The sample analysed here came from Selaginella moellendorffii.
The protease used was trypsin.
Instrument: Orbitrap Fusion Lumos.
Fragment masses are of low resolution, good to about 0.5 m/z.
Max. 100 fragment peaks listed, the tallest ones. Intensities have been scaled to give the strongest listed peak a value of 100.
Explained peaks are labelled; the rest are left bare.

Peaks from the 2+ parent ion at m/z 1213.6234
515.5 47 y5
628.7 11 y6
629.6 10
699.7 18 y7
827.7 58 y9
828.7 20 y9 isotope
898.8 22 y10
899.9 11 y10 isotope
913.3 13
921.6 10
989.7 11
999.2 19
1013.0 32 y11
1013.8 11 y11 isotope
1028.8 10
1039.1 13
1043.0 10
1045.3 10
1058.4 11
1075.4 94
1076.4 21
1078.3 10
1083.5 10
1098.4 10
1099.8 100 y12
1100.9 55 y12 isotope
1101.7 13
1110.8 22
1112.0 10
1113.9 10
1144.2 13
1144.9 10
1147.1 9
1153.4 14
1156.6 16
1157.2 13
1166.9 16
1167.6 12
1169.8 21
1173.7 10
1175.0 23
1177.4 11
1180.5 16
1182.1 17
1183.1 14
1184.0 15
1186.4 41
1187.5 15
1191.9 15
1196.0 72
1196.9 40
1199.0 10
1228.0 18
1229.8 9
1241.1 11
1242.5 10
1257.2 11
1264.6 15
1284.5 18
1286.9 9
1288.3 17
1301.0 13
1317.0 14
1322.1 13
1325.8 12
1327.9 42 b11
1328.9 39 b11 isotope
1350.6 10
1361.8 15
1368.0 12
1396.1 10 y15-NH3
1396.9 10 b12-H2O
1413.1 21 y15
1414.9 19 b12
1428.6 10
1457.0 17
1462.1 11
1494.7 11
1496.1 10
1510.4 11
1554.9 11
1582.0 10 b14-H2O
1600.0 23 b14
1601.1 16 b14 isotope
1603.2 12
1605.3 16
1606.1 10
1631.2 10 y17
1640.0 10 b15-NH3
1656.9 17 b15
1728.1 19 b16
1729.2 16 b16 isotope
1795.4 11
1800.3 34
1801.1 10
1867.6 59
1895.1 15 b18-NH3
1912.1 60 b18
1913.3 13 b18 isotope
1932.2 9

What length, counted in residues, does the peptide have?
The peptide is 23 residues long.

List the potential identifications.
#1 LYQVEYAM[Oxidation]EAISNAGAAIGVLAR	very high, 99%